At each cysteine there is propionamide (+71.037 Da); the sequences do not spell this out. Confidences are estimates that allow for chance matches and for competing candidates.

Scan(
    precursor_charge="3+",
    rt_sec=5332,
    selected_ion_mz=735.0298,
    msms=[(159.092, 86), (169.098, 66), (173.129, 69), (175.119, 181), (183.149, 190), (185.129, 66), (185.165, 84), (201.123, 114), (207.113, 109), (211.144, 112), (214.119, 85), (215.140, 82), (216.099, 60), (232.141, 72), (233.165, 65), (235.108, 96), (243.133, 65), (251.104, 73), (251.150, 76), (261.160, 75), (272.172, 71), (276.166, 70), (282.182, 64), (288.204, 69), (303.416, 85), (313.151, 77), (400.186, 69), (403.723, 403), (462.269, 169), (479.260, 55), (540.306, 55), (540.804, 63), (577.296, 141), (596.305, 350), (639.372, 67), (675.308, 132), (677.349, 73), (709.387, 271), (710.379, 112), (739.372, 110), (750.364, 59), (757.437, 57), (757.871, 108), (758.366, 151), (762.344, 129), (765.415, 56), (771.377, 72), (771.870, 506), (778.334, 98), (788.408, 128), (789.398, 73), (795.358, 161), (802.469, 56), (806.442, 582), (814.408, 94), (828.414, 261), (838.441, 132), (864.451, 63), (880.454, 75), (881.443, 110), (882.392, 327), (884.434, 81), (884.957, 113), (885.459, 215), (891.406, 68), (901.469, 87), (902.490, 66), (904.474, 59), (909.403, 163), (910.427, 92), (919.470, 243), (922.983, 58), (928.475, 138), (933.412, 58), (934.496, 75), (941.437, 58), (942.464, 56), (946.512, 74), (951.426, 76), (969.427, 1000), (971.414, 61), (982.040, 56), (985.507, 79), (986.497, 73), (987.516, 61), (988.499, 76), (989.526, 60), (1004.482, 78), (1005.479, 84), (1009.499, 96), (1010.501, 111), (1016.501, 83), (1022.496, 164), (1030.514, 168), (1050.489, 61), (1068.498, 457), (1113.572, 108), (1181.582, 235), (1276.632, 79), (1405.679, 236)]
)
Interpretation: FSPNTSQFLLVSSW(diox)DTSVR (confidence 0.90)
Mods: dioxidation on W14; Monoisotopic mass: 2202.0593 Da; Intensity explained: 31%; Cleavages seen: 10 of 18; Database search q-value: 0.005; From protein: Mitotic checkpoint protein BUB3 (BUB3, O43684); Location: 22-40; Neutral mass: 2202.068 Da
Peak identities:
* 159.092 = imm W
* 175.119 = y1
* 207.113 = a2
* 235.108 = b2
* 313.151 = int. PNT
* 400.186 = int. SPNT
* 462.269 = y4
* 577.296 = y5
* 675.308 = int. PNTSQF
* 762.344 = b7
* 778.334 = y6-NH3
* 795.358 = y6
* 882.392 = y7
* 891.406 = b8-H2O
* 951.426 = y8-H2O
* 969.427 = y8
* 1004.482 = b9-H2O
* 1005.479 = b9-NH3
* 1022.496 = b9
* 1050.489 = y9-H2O
* 1068.498 = y9
* 1181.582 = y10

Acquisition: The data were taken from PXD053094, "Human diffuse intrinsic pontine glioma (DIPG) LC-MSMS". Sampled organism(s): Homo sapiens. Sample conditions: material: anti-Flag immunoprecipitate from whole-cell lysate; extract: Flag affinity pull-down, SDS-PAGE gel bands. For digestion, trypsin was used. Which instrument and fragmentation? Q Exactive HF and HCD.